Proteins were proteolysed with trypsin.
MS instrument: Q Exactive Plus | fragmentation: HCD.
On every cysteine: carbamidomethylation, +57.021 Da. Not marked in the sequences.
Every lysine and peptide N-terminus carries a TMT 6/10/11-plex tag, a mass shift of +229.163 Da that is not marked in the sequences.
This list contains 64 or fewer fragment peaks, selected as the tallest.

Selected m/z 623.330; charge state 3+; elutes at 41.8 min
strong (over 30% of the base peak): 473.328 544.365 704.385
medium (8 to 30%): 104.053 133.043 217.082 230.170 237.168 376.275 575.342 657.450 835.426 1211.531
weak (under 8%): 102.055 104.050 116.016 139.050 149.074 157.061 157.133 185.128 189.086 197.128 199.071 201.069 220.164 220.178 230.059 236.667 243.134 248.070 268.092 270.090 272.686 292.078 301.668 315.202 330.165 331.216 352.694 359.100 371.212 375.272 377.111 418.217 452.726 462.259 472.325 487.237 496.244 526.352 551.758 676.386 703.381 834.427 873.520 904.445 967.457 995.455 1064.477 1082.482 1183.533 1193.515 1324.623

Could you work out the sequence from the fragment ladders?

The precursor, m/z 623.330 with charge state 3+, has neutral mass 1866.968 Da.

Stepping through the y ions from the C-terminus, beginning from water plus a proton (19.018):
y1 376.275: +357.257 = K(+229.16)
y2 473.328: +97.053 = P
y3 544.365: +71.037 = A
y4 657.450: +113.085 = L/I
y6 873.520: +216.070 = a gap consistent with D + T, or E + S
MH+ exceeds the last y ion by 994.46, corresponding to a stretch of undetermined residues

b series, read from the N-terminus, starting from a proton (1.007):
b1 331.216: +330.209 = T with the terminal +229.16
b2 462.259: +131.043 = M
b3 575.342: +113.083 = L/I
b4 704.385: +129.043 = E
b5 835.426: +131.041 = M
b6 995.455: +160.029 = C(+57.02)
b7 1082.482: +87.027 = S
b8 1211.531: +129.049 = E
b9 1324.623: +113.092 = L/I
Step from the last b ion to MH+ less water: 525.34 = a stretch of undetermined residues

matched_peptide = TMLEMCSEIAPK; calculated_mass = 1866.966 Da. The mass differences alone cannot distinguish L from I.

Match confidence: firm, 99%
Matched peaks: {"imm(E)": 102.055, "imm(M)": 104.053, "imm(C(cam))": 133.043, "IA-CO internal": 157.133, "IA internal": 185.128, "SE-CO internal": 189.086, "SE-H2O internal": 199.071, "SE internal": 217.082, "CS-H2O internal": 230.059, "cleaved tag": 230.170, "y2²⁺": 237.168, "LE internal": 243.134, "CS internal": 248.070, "y3²⁺": 272.686, "MC internal": 292.078, "SEI internal": 330.165, "b1": 331.216, "CSE-H2O internal": 359.100, "y1": 376.275, "CSE internal": 377.111, "b2": 462.259, "y2": 473.328, "y3-H2O": 526.352, "y3": 544.365, "b3": 575.342, "y4": 657.450, "a4": 676.386, "b4": 704.385, "b5": 835.426, "y6": 873.520, "a6": 967.457, "b6": 995.455, "b7-H2O": 1064.477, "b7": 1082.482, "a8": 1183.533, "b8-H2O": 1193.515, "b8": 1211.531, "b9": 1324.623}